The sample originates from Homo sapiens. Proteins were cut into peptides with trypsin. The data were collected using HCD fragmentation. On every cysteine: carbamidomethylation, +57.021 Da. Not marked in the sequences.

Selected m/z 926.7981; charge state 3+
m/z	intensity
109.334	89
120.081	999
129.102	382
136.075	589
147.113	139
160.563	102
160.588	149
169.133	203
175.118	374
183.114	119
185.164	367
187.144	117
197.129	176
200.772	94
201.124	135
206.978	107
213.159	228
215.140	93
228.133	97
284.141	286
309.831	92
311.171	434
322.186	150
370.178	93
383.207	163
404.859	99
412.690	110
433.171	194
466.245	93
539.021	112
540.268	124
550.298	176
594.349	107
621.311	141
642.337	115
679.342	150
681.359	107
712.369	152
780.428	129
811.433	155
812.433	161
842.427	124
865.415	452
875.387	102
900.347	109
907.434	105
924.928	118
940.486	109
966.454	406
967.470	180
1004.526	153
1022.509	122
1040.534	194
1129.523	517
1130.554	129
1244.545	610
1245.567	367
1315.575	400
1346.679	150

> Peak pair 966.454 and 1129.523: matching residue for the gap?
The distance between the peaks is 163.069, which fits the residue mass of tyrosine (Y), 163.063.

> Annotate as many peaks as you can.
- 175.12: y1 +R
- 322.19: y2 +F
- 550.30: y4 +EV
- 679.34: y5 +E
- 865.42: y6 +W
- 966.45: y7 +T
- 1129.52: y8 +Y
- 1244.55: y9 +D
- 1315.58: y10 +A
- 213.16: b2 +LV
- 712.37: b6
- 811.43: b7 +V
- 1040.53: b9 +TQ
- 185.16: a2
- 169.13: int(PV-CO)
- 197.13: int(PV)
- 201.12: int(VT)
- 228.13: int(NL)
- 311.17: int(PVN)
- 383.21: int(PWV)
- 120.08: immonium F
- 136.08: immonium Y
- 812.43: b7 iso1

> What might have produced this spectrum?
LVTDPWVTQPVNLADYTWEEVFR - 99%

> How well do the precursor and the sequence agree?
The calculated m/z equals 926.7973; accordingly, the error equals +0.9 ppm.

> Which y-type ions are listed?
y1, y2, y4, y5, y6, y7, y8, y9 and y10.

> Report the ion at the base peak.
m/z 120.081 is due to immonium F, that is, the immonium ion of phenylalanine.

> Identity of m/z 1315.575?
The peak at m/z 1315.575 is y10: the last 10 residues (ADYTWEEVFR), charge 1+.